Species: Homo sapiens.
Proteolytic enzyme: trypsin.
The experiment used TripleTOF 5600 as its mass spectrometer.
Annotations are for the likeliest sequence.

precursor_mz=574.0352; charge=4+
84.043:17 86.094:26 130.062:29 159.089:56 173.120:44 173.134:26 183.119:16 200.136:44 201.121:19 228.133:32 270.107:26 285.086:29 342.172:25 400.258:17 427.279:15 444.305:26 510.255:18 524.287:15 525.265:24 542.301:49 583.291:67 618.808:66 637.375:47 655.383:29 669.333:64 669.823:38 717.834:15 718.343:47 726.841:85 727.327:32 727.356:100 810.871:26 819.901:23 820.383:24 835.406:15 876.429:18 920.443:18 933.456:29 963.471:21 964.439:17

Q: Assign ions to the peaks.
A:
444.305 y3
583.291 y9²⁺
618.808 y10²⁺
669.333 y11²⁺
726.841 y12²⁺
819.901 y13²⁺
876.429 y14²⁺
933.456 y15²⁺
201.121 b2
542.301 b5
655.383 b6
427.279 y3-NH3
963.471 y7-NH3
717.834 y12-H2O²⁺
718.343 y12-NH3²⁺
810.871 y13-H2O²⁺
524.287 b5-H2O
525.265 b5-NH3
637.375 b6-H2O
86.094 imm L/I
159.089 imm W

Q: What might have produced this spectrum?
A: TVNLNLWDTAGQEEYDRLR (confident, 99%)

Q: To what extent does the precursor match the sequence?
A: A theoretical m/z of 574.0356 puts the error at -0.8 ppm.

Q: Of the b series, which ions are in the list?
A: b2, b5 and b6.

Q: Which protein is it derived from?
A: Rho-related GTP-binding protein RhoG (RHOG, P84095), residues 50 to 68.